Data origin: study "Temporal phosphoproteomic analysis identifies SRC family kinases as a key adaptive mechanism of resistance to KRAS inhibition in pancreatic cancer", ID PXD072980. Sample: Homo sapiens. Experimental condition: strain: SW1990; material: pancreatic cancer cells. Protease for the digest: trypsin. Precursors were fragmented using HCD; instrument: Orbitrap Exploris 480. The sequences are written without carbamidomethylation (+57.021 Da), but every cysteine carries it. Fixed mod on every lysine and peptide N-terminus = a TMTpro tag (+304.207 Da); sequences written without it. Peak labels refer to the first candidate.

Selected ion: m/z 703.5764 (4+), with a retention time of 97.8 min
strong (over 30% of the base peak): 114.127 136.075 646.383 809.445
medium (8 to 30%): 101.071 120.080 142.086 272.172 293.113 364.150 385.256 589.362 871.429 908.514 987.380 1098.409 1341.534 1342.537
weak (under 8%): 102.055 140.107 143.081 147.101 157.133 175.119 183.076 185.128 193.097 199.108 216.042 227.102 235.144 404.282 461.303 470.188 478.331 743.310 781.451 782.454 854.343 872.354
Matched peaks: y1 at 175.119, y2 at 272.172, y3 at 385.256, y5 at 743.310, y6 at 872.354, y7 at 987.380, y10 at 1341.534, b1 at 404.282, b2 at 461.303, b3 at 589.362, b4 at 646.383, b5 at 809.445, b6 at 908.514, y6-H2O at 854.343, y8-NH3 at 1098.409, a5 at 781.451, internal-AA at 143.081, internal-PE-CO at 199.108, internal-PE at 227.102, internal-YE at 293.113, internal-YEA at 364.150, internal-PEQD at 470.188, imm Q at 101.071, imm E at 102.055, imm Y at 136.075, imm Y(ph) at 216.042, y10 isotope at 1342.537
Best match: VGQGYVYEAAQPEQDEY[Phospho]DIPR (prob. 99%)
Formula: C115[13C]7H181N28[15N]2O44P
Intensity explained: 78%
Taxon: Homo sapiens
Observed mass: 2810.276 Da
Order not fixed by the main ion series: Y7-Q11, P12-Q14, Y17-D18